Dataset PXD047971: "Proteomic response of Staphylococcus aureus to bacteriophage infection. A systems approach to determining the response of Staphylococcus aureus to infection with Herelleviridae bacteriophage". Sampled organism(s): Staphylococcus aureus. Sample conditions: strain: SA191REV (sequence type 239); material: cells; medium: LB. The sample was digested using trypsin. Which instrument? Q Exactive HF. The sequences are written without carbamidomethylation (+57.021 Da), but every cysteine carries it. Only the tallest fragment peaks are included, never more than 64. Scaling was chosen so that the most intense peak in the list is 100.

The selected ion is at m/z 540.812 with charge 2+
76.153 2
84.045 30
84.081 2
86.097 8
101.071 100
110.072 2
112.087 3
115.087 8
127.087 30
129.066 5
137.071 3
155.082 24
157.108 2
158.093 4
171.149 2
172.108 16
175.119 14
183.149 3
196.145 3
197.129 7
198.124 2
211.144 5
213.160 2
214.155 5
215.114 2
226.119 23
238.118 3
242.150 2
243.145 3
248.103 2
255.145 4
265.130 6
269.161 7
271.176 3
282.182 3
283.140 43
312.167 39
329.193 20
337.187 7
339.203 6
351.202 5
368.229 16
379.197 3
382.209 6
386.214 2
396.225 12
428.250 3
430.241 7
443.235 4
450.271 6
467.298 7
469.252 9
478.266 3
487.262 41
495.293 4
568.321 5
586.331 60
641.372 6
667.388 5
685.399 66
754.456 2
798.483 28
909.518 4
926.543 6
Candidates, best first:
1) GPQIVVGTPGR | very strong
Calculated mass: 1079.6087 Da
Cleavages seen: 8 of 10
Residues whose order the peaks leave open: G1-P2, P9-G10
Fragment assignments: 175.119: y1 | 329.193: y3 | 430.241: y4 | 487.262: y5 | 586.331: y6 | 685.399: y7 | 798.483: y8 | 926.543: y9 | 155.082: b2 | 283.140: b3 | 396.225: b4 | 495.293: b5 | 157.108: y1-H2O | 158.093: y1-NH3 | 215.114: y2-NH3 | 312.167: y3-NH3 | 469.252: y5-H2O | 568.321: y6-H2O | 667.388: y7-H2O | 909.518: y9-NH3 | 137.071: b2-H2O | 265.130: b3-H2O | 379.197: b4-NH3 | 478.266: b5-NH3 | 127.087: a2 | 255.145: a3 | 368.229: a4 | 467.298: a5 | 198.124: internal-PQ-CO | 213.160: internal-IV | 214.155: internal-QI-CO | 226.119: internal-PQ | 242.150: internal-QI | 339.203: internal-PQI | 84.045: imm Q-NH3 | 86.097: imm L/I | 101.071: imm Q | 112.087: imm R-NH3